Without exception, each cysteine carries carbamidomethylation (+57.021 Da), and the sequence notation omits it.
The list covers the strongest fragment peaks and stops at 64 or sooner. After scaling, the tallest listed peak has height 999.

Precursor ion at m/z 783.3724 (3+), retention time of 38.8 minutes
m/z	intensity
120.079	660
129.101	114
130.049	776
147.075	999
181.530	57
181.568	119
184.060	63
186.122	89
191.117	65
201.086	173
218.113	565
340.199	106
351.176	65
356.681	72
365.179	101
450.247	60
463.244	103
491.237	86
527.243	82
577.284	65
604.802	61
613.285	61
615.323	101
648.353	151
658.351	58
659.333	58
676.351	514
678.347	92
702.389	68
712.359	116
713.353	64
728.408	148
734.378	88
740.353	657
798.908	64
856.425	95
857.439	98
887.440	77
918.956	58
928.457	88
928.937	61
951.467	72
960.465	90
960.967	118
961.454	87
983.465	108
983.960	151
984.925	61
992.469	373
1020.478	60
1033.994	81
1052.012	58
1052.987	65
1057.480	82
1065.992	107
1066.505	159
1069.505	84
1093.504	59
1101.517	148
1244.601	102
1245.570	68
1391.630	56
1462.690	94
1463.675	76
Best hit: GKGM(ox)HGGVPGGKQFIENGSEFAQ - 90%
Molecular formula: C101H154N30O33S
Theoretical neutral mass: 2347.1015 Da
Matched intensity: 66%
From protein: Extracellular glycoprotein lacritin (LACRT, Q9GZZ8)
Order not shown by the fragments: G1-K2, G3-H5, G6-V8, P9-I15, N17-E20
Annotated peaks: 147.075 y1, 130.049 y1-NH3, 120.079 imm F, 740.353 b8, 218.113 y2, 676.351 b8-CH4SO, 992.469 b20 2+, 201.086 y2-NH3, 983.960 b20-NH3 2+, 1101.517 b22 2+, 712.359 a8, 983.465 b20-H2O 2+, 1065.992 b21 2+, 340.199 int PGGK, 615.323 int PGGKQF, 365.179 y3, 186.122 b2, 734.378 b15 2+, 527.243 b5, 1057.480 b21-NH3 2+, 887.440 b11-CH4SO, 351.176 int HGGV, 577.284 b7-CH4SO, 798.908 b16 2+, 918.956 b19-H2O 2+

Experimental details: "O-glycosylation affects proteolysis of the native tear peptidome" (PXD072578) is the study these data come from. Sample: Homo sapiens. Endogenous (native) tear fluid peptides were profiled to characterise circulating O-glycopeptides and how O-glycan proximity affects proteolytic cleavage. Tear fluid from two individual donors and one pooled sample was analysed label-free without enzymatic digestion. Recorded for this sample: material: tear fluid; extract: endogenous peptides (10 kDa filtrate). No digest: the peptides were measured without adding a protease. Acquisition: HCD on Orbitrap Eclipse.